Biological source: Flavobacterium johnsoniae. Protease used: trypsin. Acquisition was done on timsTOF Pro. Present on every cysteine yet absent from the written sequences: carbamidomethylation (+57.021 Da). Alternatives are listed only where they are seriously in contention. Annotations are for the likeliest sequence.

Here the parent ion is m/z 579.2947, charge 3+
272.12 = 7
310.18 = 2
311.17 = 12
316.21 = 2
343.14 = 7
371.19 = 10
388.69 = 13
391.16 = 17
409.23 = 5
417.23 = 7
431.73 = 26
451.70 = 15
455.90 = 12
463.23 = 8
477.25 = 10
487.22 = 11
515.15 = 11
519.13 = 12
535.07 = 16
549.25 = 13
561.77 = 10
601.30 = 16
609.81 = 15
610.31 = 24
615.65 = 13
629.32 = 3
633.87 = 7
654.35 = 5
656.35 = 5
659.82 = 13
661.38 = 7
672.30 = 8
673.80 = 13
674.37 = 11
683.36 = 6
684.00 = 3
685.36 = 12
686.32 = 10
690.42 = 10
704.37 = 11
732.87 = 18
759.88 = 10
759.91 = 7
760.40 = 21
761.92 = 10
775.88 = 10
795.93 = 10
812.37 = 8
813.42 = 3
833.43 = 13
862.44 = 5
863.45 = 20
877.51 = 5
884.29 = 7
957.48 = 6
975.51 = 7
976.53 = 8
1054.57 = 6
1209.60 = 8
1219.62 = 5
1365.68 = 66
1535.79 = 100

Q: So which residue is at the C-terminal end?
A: K, that is, lysine.

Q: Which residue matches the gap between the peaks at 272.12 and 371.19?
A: Delta = 99.07; match: valine (V) (residue mass 99.07).

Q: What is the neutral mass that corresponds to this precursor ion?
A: 1734.862 Da = 3 × (m/z − 1.00728).

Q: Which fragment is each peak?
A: 272.12 [b3]; 310.18 [y2]; 371.19 [b4]; 391.16 [int FNE]; 431.73 [y8²⁺]; 561.77 [b11-NH3²⁺]; 601.30 [y11-NH3²⁺]; 609.81 [y11²⁺]; 654.35 [y6]; 732.87 [y13²⁺]; 759.88 [y14-NH3²⁺]; 862.44 [y8]; 975.51 [y9]; 1365.68 [y12]; 1535.79 [y14]

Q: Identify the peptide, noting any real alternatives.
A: AEAVFNEIHAGTSVYK
Confidence in the match: firm
Other candidates: none in contention